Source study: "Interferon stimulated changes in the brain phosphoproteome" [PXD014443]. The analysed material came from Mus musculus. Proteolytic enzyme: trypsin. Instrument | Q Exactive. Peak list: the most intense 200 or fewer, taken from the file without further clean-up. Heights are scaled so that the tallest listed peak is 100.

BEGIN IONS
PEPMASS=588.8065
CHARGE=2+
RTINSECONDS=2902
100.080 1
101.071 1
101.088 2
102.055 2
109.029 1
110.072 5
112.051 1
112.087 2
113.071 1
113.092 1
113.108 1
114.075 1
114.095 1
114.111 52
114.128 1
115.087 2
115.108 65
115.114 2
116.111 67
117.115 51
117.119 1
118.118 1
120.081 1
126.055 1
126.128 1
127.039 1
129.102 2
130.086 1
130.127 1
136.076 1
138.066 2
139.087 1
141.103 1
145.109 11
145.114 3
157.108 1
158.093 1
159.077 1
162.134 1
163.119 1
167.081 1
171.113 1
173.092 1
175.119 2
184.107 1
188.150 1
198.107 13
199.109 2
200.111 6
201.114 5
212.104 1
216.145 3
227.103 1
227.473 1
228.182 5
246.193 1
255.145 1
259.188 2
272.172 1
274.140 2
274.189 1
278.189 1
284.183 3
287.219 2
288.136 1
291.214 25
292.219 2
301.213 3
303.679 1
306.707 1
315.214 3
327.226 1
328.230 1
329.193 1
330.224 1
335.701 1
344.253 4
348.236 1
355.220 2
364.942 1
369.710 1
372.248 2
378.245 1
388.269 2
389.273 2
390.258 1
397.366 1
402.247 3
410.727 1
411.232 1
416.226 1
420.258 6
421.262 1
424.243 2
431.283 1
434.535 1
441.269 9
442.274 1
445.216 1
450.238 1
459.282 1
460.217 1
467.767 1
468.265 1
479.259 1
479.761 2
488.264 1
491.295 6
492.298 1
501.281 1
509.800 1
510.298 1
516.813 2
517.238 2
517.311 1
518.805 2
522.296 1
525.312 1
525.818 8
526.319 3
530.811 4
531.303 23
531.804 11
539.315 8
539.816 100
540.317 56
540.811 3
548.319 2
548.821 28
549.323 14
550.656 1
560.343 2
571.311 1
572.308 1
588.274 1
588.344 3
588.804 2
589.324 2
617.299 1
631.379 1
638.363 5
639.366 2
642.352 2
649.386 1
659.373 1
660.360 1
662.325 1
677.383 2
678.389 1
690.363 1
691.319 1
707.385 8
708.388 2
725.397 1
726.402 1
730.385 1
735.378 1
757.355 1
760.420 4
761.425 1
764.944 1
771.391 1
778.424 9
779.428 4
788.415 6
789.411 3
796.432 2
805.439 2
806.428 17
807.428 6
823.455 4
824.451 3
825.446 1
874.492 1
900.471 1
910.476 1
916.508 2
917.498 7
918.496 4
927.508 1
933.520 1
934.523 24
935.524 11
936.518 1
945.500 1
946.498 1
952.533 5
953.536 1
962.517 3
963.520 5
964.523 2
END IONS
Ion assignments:
| m/z | ion |
|---|---|
| 102.06 | immonium E |
| 112.09 | immonium R-NH3 |
| 113.09 | immonium R-NH3+i |
| 114.11 | tag reporter |
| 115.11 | tag reporter |
| 115.11 | tag reporter |
| 116.11 | tag reporter |
| 117.12 | tag reporter |
| 117.12 | tag reporter |
| 118.12 | tag reporter+i |
| 120.08 | immonium F |
| 145.11 | cleaved tag |
| 274.19 | y1-NH3 |
| 291.21 | y1 |
| 292.22 | y1+i |
| 301.21 | b1 |
| 344.25 | a2 |
| 355.22 | b2-NH3 |
| 372.25 | b2 |
| 402.25 | y2-H2O |
| 420.26 | y2 |
| 421.26 | y2+i |
| 441.27 | b3-H3PO4 |
| 442.27 | b3-H3PO4+i |
| 491.30 | y3 |
| 492.30 | y3+i |
| 539.82 | precursor-H3PO4²⁺ |
| 540.32 | precursor-H3PO4²⁺+i |
| 588.80 | precursor²⁺ |
| 638.36 | y4 |
| 639.37 | y4+i |
| 659.37 | b5-H3PO4 |
| 707.39 | y5-H3PO4 |
| 708.39 | y5-H3PO4+i |
| 757.36 | b5 |
| 778.42 | y6-H3PO4 |
| 779.43 | y6-H3PO4+i |
| 788.42 | b6-H3PO4 |
Match: (+144.10)-RAS(+79.97)FAEK(+144.10) - very high, 99%
Modified residues: an iTRAQ 4-plex tag on the N-terminus, phosphorylation on S3 and an iTRAQ 4-plex tag on K7 | Calculated monoisotopic mass: 1175.5944 Da | Error: +3.5 ppm | Bonds covered: 6 of 6 | Source protein: Plectin (Plec, Q9QXS1) | Protein's organism: Mus musculus | Neutral mass: 1175.598 Da | Order not fixed by the main ion series: none